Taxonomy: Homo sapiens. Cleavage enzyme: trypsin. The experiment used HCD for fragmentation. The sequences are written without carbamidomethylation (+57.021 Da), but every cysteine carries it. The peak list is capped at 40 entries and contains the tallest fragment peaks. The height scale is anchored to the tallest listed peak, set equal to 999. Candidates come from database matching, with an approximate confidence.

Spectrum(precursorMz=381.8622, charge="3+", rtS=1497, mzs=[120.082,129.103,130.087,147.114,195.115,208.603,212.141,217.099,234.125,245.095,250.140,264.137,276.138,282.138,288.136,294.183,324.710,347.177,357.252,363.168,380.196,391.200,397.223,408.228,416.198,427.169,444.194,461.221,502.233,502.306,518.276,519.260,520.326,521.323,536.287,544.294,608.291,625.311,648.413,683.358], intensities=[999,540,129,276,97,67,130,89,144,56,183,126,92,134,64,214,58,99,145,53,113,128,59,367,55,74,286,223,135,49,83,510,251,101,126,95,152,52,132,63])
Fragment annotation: 147.114: y1 +K, 294.183: y2 +F, 408.228: y3 +N, 536.287: y4 +Q, 683.358: y5 +F, 276.138: b2 +KM[Oxidation], 347.177: b3 +A, 461.221: b4 +N, 608.291: b5 +F, 129.103: y1-H2O, 130.087: y1-NH3, 391.200: y3-NH3, 518.276: y4-H2O, 519.260: y4-NH3, 212.141: b2-CH4SO, 397.223: b4-CH4SO, 444.194: b4-NH3, 544.294: b5-CH4SO, 120.082: imm(F)
Match: KM[Oxidation]ANFQNFK
Estimated probability: 99%
Theoretical neutral mass: 1142.5543 Da; Taxon: Homo sapiens; Measured neutral mass: 1142.565 Da